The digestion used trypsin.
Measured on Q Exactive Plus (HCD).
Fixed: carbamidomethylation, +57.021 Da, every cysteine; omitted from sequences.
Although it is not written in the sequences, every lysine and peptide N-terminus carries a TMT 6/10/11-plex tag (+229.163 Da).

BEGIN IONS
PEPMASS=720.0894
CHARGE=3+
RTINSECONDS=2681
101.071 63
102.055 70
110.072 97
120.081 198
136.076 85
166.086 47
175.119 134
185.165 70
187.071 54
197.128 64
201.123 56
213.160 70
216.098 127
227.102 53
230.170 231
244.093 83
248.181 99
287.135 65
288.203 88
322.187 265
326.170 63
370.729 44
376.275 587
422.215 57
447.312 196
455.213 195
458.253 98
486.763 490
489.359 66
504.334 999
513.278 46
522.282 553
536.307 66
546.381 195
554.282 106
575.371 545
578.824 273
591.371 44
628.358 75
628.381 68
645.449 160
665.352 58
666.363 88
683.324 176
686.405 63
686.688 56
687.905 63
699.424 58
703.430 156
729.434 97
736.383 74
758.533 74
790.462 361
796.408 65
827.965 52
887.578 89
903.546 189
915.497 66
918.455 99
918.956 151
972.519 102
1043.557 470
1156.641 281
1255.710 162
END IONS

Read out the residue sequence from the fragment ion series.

With m/z 720.0894 and charge 3+, the precursor has a neutral mass of 2157.246 Da.

Reading the y ions from the C-terminus, with water plus a proton (19.018) as the start:
y1 376.275: +357.257 = K(+229.16)
y2 447.312: +71.037 = A
y3 504.334: +57.022 = G
y4 575.371: +71.037 = A
y5 703.430: +128.059 = Q
y6 790.462: +87.032 = S
y7 903.546: +113.084 = L/I
What remains between the final y ion and the whole peptide (MH+)? 1254.71 = residues left unassigned

Starting from a proton (1.007), the b series reads from the N-terminus:
b? 628.381: +627.374 = residues left unassigned
b? 729.434: +101.053 = T
b? 915.497: +186.063 = maybe W, or A + D, or E + G; order not shown
b? 972.519: +57.022 = G
b? 1043.557: +71.038 = A
b? 1156.641: +113.084 = L/I
b? 1255.710: +99.069 = V

Partial sequence: <627.374>T<186.063>GALVLSQAGAK. Any L could be I.

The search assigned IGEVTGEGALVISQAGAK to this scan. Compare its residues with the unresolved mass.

627.374 = [TMT6plex]-IGEV (calculated 627.379)
186.063 = GE (calculated 186.064)
Peptide mass: 2157.241 Da (calculated).

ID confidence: 99%
Annotated peaks: 376.275 y1 +K | 447.312 y2 +A | 504.334 y3 +G | 575.371 y4 +A | 703.430 y5 +Q | 790.462 y6 +S | 903.546 y7 +I | 628.381 b4 | 729.434 b5 +T | 915.497 b7 +GE | 972.519 b8 +G | 1043.557 b9 +A | 1156.641 b10 +L | 1255.710 b11 +V | 686.405 y5-NH3 | 185.165 int LV-CO | 187.071 int GE | 201.123 int VT | 213.160 int LV | 216.098 int SQ | 244.093 int GEG | 287.135 int SQA | 101.071 immonium Q | 102.055 immonium E | 230.170 whole tag